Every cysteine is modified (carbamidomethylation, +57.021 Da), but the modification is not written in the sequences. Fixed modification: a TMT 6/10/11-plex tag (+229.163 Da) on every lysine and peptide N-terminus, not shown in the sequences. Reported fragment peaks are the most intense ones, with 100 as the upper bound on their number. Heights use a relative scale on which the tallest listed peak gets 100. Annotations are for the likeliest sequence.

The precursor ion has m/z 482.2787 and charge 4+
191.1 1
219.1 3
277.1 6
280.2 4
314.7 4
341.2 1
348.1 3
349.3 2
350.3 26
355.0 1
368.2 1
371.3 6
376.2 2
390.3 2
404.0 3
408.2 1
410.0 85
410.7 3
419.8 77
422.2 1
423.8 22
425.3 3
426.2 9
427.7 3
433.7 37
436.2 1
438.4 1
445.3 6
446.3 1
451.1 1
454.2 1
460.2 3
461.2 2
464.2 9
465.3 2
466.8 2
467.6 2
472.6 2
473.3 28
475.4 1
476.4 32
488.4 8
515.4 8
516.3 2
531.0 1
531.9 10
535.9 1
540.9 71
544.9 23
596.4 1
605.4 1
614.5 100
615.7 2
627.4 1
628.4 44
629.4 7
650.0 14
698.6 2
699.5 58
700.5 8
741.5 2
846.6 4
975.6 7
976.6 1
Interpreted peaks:
| m/z | ion |
|---|---|
| 350.3 | b5++ |
| 371.3 | y4++ |
| 410.0 | y8+++ |
| 419.8 | y5++ |
| 423.8 | b6++ |
| 433.7 | y9+++ |
| 476.4 | y6++ |
| 488.4 | b7++ |
| 515.4 | b3 |
| 516.3 | b3 13C |
| 531.9 | y7-H2O++ |
| 540.9 | y7++ |
| 544.9 | b8++ |
| 614.5 | y8++ |
| 628.4 | b4 |
| 629.4 | b4 13C |
| 650.0 | y9++ |
| 699.5 | b5 |
| 700.5 | b5 13C |
| 846.6 | b6 |
| 975.6 | b7 |
| 976.6 | b7 13C |
Candidates:
#1 DLGLAFEIPPHMK | confident, 99%
Modified residues: only the fixed ones | Molecular formula: C84[13C]8H146N18[15N]2O22S | Theoretical neutral mass: 1925.0850 Da | Precursor mass error: +0.3 ppm | Matched intensity: 84% | Bonds covered: 7 of 12 | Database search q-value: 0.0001 | Species: Homo sapiens | Precursor neutral mass: 1925.086 Da | Residues whose order the peaks leave open: D1-G3, P10-K13

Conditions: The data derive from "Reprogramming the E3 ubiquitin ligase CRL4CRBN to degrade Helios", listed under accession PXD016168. Material from Homo sapiens was analysed. The sample: run type: fraction series; strain: Jurkat; material: cells; health: T-cell acute lymphoblastic leukemia cell line; time: 4 hours; tmt channels: vehicle (DMSO) x3, ALV1 1 µM, ALV2 1 µM; fraction: 14. Proteolysis: trypsin. Spectra from Orbitrap Fusion Lumos, fragmentation method CID. Expect fragment mass errors of up to 0.5 m/z.